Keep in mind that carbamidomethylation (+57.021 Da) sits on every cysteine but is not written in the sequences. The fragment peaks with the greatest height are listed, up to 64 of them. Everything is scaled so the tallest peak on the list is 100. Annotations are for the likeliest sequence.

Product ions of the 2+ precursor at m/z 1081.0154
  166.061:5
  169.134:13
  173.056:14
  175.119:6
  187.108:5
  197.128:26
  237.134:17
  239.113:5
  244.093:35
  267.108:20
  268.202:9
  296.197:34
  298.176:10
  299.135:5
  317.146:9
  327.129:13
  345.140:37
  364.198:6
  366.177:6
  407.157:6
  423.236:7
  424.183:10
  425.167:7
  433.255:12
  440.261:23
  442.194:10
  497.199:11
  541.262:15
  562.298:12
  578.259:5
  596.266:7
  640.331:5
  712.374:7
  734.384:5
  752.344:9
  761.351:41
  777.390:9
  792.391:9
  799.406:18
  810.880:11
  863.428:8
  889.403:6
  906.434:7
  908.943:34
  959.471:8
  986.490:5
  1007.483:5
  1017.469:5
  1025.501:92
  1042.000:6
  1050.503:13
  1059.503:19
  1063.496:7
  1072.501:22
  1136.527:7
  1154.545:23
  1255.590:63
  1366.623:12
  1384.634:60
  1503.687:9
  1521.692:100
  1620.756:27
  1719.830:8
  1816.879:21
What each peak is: y2 +PA (187.108); y4 +PR (440.261); y7 +GSQ (712.374); y8 +S (799.406); y10 +PE (1025.501); y11 +E (1154.545); y12 +T (1255.590); y13 +E (1384.634); y14 +H (1521.692); y14 2+ (761.351); y15 +V (1620.756); y15 2+ (810.880); y16 +V (1719.830); y17 +P (1816.879); y17 2+ (908.943); y18 2+ +T (959.471); b1 +[Carbamyl]-E (173.056); b2 +A (244.093); b3 +T (345.140); b4 +P (442.194); b5 +V (541.262); b6 +V (640.331); b7 +H (777.390); b8 +E (906.434); b9 +T (1007.483); b10 +E (1136.527); y4-NH3 (423.236); y13-H2O (1366.623); y14-H2O (1503.687); y14-H2O 2+ (752.344); b3-H2O (327.129); b4-H2O (424.183); a3 (317.146); parent-NH3 2+ (1072.501); internal PV-CO (169.134); internal PV (197.128); internal VH (237.134); internal HE-CO (239.113); internal HE (267.108); internal PVV (296.197); internal TPV (298.176); internal VHE (366.177); internal PVVH (433.255); internal HETE (497.199); internal PVVHE (562.298)
Match: [Carbamyl]-EATPVVHETEPESGSQPRPA
Assignment confidence: near certain, 99%
Calculated monoisotopic mass: 2160.0083 Da | Error: +3.7 ppm | Explained intensity: 87% | Bonds covered: 14 of 19 | Species: Homo sapiens | Neutral mass: 2160.016 Da | Order not shown by the fragments: P11-E12, G14-Q16, P17-R18, P19-A20

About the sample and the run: The biological source of the sample is Homo sapiens. Sample conditions: clinical group: histologically normal; time: adult; material: CD4+ T cells; extract: basic reversed-phase peptide fractionation; method: basic reversed-phase fractionation, LTQ Orbitrap Elite; fraction: 05. Fragmentation was done with HCD.